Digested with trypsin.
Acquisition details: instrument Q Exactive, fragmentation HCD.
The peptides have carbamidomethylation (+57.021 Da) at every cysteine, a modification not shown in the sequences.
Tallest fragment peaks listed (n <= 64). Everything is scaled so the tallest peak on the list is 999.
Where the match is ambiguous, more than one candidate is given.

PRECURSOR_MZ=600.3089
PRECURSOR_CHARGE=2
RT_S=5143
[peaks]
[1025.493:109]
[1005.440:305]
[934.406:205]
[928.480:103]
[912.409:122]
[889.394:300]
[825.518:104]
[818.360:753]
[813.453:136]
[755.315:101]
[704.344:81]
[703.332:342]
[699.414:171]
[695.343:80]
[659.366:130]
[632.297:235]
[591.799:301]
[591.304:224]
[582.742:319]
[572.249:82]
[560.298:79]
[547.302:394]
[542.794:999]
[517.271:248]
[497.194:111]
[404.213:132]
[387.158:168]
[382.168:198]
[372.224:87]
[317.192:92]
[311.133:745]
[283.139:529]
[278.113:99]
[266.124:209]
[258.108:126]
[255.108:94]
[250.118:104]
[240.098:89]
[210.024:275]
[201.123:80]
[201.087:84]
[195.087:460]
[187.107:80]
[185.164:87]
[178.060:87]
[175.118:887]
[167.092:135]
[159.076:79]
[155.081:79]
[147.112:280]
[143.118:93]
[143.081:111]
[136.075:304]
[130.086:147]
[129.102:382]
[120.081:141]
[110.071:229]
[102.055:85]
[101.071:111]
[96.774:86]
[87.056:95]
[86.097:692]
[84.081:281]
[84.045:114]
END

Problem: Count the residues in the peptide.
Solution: 10 residues in total.

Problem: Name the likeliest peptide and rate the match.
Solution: DRDNPNSLIR
How sure: confident

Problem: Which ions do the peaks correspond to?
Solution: 86.097: L/I immonium, 87.056: N immonium, 175.118: y1, 255.108: b2-17, 387.158: b3, 542.794: y9^2, 591.304: precursor-18^2, 591.799: precursor-17^2, 699.414: y6, 813.453: y7, 912.409: b8, 928.480: y8, 1025.493: b9

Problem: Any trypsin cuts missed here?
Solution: The sequence shows 1: after R2.

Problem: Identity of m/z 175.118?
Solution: The ion y1 gives the peak at m/z 175.118; it corresponds to the last residue (R), charge 1+.

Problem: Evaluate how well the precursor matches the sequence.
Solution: m/z calculated: 600.3100. Resulting error: -1.8 ppm.

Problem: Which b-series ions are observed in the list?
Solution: b3, b8 and b9.